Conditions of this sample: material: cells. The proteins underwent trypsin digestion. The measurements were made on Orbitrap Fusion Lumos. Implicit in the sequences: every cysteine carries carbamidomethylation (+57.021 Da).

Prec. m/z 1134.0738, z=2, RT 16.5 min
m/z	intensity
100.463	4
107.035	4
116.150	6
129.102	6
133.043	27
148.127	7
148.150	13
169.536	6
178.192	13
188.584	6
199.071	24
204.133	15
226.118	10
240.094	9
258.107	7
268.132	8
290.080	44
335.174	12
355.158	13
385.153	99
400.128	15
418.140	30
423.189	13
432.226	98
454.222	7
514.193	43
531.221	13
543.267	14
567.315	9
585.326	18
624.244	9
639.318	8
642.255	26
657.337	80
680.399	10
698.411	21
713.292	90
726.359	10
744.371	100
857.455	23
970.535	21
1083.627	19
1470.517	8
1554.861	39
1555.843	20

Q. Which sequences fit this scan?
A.
* [Gln->pyro-Glu]-QLCEQAPSTSVLLLSPQPMGK 99%

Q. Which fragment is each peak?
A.
y1-H2O 129.102
immonium C(cam) 133.043
y2 204.133
int. PQ 226.118
int. EQ 258.107
int. CE 290.080
y3 335.174
b3 385.153
int. CEQ-H2O 400.128
int. CEQ 418.140
y4 432.226
b4 514.193
int. LCEQ 531.221
y5-NH3 543.267
int. PSTSVL 585.326
b5-H2O 624.244
b5 642.255
y6 657.337
b6 713.292
y7-H2O 726.359
y7 744.371
y8 857.455
y9 970.535
y10 1083.627
y15 1554.861

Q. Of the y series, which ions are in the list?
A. y2, y3, y4, y6, y7, y8, y9, y10 and y15.

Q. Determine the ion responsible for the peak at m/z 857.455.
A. The ion y8 accounts for m/z 857.455: the last 8 residues (LSPQPMGK), charge 1+.